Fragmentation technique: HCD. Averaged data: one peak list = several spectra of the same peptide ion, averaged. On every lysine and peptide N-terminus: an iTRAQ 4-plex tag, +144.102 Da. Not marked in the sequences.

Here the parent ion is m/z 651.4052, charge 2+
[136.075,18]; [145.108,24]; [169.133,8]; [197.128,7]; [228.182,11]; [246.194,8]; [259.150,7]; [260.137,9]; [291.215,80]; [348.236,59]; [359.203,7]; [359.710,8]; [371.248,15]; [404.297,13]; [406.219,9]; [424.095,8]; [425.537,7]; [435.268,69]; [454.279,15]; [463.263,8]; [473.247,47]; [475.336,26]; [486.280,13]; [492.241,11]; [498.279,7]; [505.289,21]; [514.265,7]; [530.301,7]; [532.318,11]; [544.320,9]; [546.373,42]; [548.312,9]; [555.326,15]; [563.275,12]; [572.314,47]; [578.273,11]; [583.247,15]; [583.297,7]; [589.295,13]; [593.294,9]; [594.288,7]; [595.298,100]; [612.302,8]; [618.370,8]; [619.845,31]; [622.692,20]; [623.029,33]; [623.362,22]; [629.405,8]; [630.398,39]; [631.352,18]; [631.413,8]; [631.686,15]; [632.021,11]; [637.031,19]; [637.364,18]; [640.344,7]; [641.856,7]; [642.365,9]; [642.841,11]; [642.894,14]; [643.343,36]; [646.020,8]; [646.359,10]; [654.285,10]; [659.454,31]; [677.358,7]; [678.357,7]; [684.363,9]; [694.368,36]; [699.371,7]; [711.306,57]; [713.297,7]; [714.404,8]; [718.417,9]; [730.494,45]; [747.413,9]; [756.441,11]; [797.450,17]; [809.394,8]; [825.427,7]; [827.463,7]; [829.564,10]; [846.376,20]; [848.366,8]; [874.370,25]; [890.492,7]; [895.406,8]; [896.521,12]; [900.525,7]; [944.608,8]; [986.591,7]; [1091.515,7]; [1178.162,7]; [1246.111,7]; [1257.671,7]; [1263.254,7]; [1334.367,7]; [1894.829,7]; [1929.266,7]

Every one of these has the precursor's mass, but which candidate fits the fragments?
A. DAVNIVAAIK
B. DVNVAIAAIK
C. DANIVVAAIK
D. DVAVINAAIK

Final answer: B, DVNVAIAAIK.

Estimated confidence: 99%
Peak assignments: 291.215 (y1 +K); 404.297 (y2 +I); 475.336 (y3 +A); 546.373 (y4 +A); 659.454 (y5 +I); 730.494 (y6 +A); 829.564 (y7 +V); 260.137 (b1 +D); 359.203 (b2 +V); 473.247 (b3 +N); 572.314 (b4 +V); 643.343 (b5 +A); 756.441 (b6 +I); 827.463 (b7 +A); 544.320 (a4); 642.894 (precursor-NH3^2); 145.108 (cleaved tag)